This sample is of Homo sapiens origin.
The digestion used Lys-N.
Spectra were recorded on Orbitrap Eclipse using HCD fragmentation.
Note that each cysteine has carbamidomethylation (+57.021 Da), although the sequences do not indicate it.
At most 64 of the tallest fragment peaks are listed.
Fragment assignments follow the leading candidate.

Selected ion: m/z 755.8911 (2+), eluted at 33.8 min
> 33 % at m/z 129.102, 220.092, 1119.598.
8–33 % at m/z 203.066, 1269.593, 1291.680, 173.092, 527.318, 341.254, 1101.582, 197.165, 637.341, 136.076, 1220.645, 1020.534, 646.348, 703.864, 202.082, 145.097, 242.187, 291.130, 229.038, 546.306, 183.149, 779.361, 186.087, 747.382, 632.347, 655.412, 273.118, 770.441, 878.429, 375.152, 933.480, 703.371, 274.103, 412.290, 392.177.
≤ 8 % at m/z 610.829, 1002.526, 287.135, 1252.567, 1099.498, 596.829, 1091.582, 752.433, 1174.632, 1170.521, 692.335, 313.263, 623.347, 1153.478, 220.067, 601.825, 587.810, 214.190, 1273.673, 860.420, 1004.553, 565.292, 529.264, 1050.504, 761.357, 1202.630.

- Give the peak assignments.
  136.076,Y immonium
145.097,internal-TA-CO
173.092,internal-TA
186.087,internal-AN
202.082,y2-H2O
203.066,y2-NH3
214.190,a2
220.092,y2
242.187,b2
273.118,y3-H2O
274.103,y3-NH3
287.135,internal-TAN
291.130,y3
313.263,a3
341.254,b3
375.152,y4-NH3
392.177,y4
412.290,b4
527.318,b5
601.825,b11-H2O 2+
610.829,b11 2+
637.341,b12-H2O 2+
646.348,b12 2+
655.412,b6
703.371,b13 2+
747.382,prec-NH3 2+
752.433,b7-H2O
770.441,b7
1002.526,b9-H2O
1020.534,b9
1099.498,y10
1101.582,b10-H2O
1119.598,b10
1170.521,y11
1202.630,b11-H2O
1220.645,b11
1252.567,y12-NH3
1269.593,y12
1273.673,b12-H2O
1291.680,b12

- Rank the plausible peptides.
  1. KIVADKDYSVTANS, probability 99%

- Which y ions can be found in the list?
  y2, y3, y4, y10, y11 and y12.

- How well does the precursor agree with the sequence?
  Error in ppm: +0.1 (calculated m/z 755.8910).

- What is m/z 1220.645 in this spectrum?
  The peak at m/z 1220.645 is assigned to b11, which represents the first 11 residues (KIVADKDYSVT), charge 1+.

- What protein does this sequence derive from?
  L-lactate dehydrogenase B chain (LDHB, P07195), residues 77 to 90.